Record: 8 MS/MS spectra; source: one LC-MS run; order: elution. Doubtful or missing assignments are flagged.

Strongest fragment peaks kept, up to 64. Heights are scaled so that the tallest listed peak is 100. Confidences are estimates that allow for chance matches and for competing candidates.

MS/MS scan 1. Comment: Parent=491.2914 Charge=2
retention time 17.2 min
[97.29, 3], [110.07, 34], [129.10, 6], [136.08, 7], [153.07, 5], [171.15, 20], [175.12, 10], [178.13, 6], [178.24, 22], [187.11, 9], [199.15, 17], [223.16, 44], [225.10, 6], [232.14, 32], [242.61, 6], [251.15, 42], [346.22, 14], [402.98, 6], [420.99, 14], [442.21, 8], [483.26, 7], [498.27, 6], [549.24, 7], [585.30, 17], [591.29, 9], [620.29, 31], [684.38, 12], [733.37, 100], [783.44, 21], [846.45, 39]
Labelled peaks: 175.12 y1 +R | 498.27 y4 +PPE | 585.30 y5 +S | 684.38 y6 +V | 783.44 y7 +V | 199.15 b2 +VV | 171.15 a2
Candidate: VVVVSPPER
P(correct): 0.95
Other possibilities: none in contention
Calculated monoisotopic mass: 980.5655 Da; Precursor error: +2.8 ppm; Explained intensity: 18%; Source protein: Uncharacterized protein (I4F81_000446, A0ACC3BK11); Precursor neutral mass: 980.568 Da

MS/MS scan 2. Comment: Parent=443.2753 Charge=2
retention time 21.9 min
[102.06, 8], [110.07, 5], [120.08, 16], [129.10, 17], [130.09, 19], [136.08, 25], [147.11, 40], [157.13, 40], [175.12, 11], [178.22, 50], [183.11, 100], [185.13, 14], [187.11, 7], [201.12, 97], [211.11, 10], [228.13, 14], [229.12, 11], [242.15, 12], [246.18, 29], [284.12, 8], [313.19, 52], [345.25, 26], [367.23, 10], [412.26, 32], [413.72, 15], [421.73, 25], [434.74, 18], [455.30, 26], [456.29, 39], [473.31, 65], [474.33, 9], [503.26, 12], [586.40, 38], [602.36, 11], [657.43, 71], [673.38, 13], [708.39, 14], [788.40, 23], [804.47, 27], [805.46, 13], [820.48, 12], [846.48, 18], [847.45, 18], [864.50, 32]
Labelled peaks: 147.11 y1 +K | 246.18 y2 +V | 345.25 y3 +V | 473.31 y4 +Q | 586.40 y5 +I | 657.43 y6 +A | 229.12 b2 +EV | 129.10 y1-H2O | 130.09 y1-NH3 | 455.30 y4-H2O | 456.29 y4-NH3 | 211.11 b2-H2O | 102.06 a1 | 201.12 a2 | 313.19 internal AIQ | 412.26 internal VAIQ
Candidate: EVAIQVVK
P(correct): 0.98
Other possibilities: none in contention
Calculated monoisotopic mass: 884.5331 Da; Precursor error: +3.3 ppm; Explained intensity: 50%; Source protein: Uncharacterized protein (I4F81_001143, A0ACC3BKU8); Precursor neutral mass: 884.536 Da

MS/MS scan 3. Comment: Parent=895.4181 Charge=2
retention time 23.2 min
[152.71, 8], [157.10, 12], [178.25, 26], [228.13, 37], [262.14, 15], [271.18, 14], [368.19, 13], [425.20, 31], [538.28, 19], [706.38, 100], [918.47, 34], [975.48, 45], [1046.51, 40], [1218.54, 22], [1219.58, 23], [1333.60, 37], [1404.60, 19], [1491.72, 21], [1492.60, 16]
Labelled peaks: no assignments
Candidate: unassigned
Precursor neutral mass: 1788.822 Da

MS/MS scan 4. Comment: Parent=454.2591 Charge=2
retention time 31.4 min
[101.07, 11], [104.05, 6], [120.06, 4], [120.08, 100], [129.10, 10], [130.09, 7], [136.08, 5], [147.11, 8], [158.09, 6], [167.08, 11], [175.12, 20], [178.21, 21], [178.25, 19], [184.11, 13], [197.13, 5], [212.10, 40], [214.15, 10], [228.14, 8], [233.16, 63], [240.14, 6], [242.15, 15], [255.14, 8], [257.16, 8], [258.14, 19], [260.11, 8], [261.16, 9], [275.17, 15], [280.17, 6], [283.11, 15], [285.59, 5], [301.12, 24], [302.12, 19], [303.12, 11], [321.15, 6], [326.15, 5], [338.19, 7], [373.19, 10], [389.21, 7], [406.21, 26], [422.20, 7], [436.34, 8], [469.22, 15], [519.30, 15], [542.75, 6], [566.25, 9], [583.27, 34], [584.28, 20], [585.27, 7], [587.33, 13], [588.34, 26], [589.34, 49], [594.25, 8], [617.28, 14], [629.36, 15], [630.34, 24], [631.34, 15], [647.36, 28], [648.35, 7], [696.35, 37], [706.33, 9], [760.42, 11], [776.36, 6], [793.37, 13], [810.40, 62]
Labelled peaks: 147.11 y1 +K | 275.17 y2 +Q | 406.21 y3 +M | 519.30 y4 +I | 647.36 y5 +Q | 261.16 b2 +FL | 129.10 y1-H2O | 130.09 y1-NH3 | 257.16 y2-H2O | 258.14 y2-NH3 | 233.16 a2 | 373.19 internal QIM | 101.07 Imm-Q | 104.05 Imm-M | 120.08 Imm-F
Candidate: FLQIMQK
P(correct): 0.90
Other possibilities: none in contention
Calculated monoisotopic mass: 906.4997 Da; Precursor error: +4.3 ppm; Explained intensity: 32%; Precursor neutral mass: 906.504 Da

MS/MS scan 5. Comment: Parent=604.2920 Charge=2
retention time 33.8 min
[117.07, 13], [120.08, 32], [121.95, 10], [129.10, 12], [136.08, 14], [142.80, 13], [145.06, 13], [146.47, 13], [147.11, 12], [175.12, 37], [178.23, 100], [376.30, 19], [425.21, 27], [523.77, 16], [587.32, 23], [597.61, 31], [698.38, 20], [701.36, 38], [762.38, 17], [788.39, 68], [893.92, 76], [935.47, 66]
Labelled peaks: 175.12 y1 +R | 425.21 y3 +SY | 701.36 y5 +YL | 788.39 y6 +S | 935.47 y7 +F | 145.06 b2 +SG | 117.07 a2 | 120.08 Imm-F | 136.08 Imm-Y
Candidate: SGQFSYLSYR
P(correct): 0.95
Other possibilities: none in contention
Calculated monoisotopic mass: 1206.5669 Da; Precursor error: +2.1 ppm; Explained intensity: 46%; Source protein: Uncharacterized protein (I4F81_005478, A0ACC3BZK3); Precursor neutral mass: 1206.569 Da

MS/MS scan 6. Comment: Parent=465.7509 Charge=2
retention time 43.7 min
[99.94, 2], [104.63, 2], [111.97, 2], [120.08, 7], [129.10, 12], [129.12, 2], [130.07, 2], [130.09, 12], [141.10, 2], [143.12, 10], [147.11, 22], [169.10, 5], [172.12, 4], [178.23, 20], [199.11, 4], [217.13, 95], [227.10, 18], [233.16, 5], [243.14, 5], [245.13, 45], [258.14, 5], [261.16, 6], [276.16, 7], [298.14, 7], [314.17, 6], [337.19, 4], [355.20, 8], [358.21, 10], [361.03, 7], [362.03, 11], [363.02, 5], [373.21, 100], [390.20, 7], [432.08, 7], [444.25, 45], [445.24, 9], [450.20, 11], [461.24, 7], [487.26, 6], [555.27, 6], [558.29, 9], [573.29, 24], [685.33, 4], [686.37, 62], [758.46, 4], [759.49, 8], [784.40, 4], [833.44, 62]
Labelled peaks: no assignments
Candidate: unidentified
Precursor neutral mass: 929.487 Da

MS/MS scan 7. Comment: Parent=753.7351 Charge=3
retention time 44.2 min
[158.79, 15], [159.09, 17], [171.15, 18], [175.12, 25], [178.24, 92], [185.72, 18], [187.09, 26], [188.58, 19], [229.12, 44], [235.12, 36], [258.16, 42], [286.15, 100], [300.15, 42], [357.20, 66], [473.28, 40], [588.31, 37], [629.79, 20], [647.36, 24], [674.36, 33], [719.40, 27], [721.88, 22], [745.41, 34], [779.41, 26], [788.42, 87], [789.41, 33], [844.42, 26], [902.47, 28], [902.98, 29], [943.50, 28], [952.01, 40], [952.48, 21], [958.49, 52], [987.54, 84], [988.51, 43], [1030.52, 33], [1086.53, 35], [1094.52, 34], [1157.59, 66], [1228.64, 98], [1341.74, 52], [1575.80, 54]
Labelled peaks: 175.12 y1 +R | 473.28 y5 | 588.31 y6 +D | 958.49 y10 | 1086.53 y11 +Q | 1157.59 y12 +A | 1228.64 y13 +A | 1575.80 y16 +PHL | 788.42 y16²⁺ | 902.47 y18²⁺ +VE | 952.01 y19²⁺ +V | 987.54 y20²⁺ +A | 286.15 b2 +VW | 357.20 b3 +A | 779.41 y16-H2O²⁺ | 844.42 y17-NH3²⁺ | 943.50 y19-NH3²⁺ | 258.16 a2 | 229.12 internal VE | 235.12 internal PH | 300.15 internal AID | 159.09 Imm-W
Candidate: VWAVVEPHLAAQEGAIDGAVAR
P(correct): 0.99
Other possibilities: none in contention
Calculated monoisotopic mass: 2258.1808 Da; Precursor error: +1.2 ppm; Explained intensity: 64%; Source protein: Uncharacterized protein (I4F81_010518, A0ACC3CCM5); Precursor neutral mass: 2258.183 Da

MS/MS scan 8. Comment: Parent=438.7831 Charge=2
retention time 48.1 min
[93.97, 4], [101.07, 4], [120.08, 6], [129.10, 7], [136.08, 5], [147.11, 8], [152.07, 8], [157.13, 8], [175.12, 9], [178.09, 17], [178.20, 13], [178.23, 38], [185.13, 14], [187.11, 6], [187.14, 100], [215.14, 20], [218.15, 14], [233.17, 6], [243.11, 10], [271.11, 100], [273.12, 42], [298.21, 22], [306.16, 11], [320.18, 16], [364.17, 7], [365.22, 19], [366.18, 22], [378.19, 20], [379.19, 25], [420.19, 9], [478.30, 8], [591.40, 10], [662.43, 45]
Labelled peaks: 147.11 y1 +K | 218.15 y2 +A | 365.22 y3 +F | 478.30 y4 +L | 662.43 y6 +AL | 215.14 b2 +TL | 129.10 y1-H2O | 187.14 a2 | 298.21 internal LAL | 120.08 Imm-F
Candidate: TLALLFAK
P(correct): 0.95
Other possibilities: none in contention
Calculated monoisotopic mass: 875.5480 Da; Precursor error: +4.1 ppm; Explained intensity: 38%; Source protein: Uncharacterized protein (I4F81_009400, A0ACC3C9Y0); Precursor neutral mass: 875.552 Da

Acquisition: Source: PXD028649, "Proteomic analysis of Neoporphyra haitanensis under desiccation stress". This one is from Pyropia haitanensis. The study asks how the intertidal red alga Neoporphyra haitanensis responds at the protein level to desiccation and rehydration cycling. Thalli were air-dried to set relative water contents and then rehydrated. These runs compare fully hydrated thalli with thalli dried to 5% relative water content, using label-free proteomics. Freeze-dried thalli lysed in SDT buffer, acetone-precipitated, trypsin-digested, desalted; peptides fractionated and analysed by nano-LC (Easy-nLC 1200, PepMap C18) MS/MS on an Orbitrap Fusion Lumos; label-free quantification. Digestion: trypsin. For these measurements the instrument was Orbitrap Fusion Lumos and fragmentation was done by HCD.